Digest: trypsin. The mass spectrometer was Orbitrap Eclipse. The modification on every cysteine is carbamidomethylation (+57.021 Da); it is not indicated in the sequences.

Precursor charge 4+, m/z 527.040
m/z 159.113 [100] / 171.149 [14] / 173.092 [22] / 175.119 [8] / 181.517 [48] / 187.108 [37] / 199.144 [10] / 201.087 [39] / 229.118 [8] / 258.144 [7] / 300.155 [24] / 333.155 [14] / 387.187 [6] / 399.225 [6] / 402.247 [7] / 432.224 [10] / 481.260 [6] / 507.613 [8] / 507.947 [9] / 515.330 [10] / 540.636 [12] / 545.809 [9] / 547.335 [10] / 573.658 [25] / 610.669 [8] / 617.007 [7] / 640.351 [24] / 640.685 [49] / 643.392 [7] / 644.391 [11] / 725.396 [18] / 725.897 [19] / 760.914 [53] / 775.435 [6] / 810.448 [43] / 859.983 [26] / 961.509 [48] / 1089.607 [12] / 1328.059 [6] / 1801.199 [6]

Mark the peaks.
a2 (159.113), VV-CO internal (171.149), AE-CO internal (173.092), y1 (175.119), b2 (187.108), VV internal (199.144), AE internal (201.087), EV internal (229.118), b3 (258.144), VAE internal (300.155), ANF internal (333.155), b4 (387.187), VAEV internal (399.225), VANF internal (432.224), y8++ (481.260), y13+++ (507.613), y13+++ isotope (507.947), y14+++ (540.636), y4 (547.335), y15+++ (573.658), y17+++ (640.351), y17+++ isotope (640.685), y12++ (725.396), y12++ isotope (725.897), y13++ (760.914), y14++ (810.448), y15++ (859.983), y8 (961.509), y9 (1089.607)

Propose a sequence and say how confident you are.
1. SVAEVVANFVKPESTPFKR (99%)

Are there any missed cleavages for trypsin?
Yes, 1: after K18.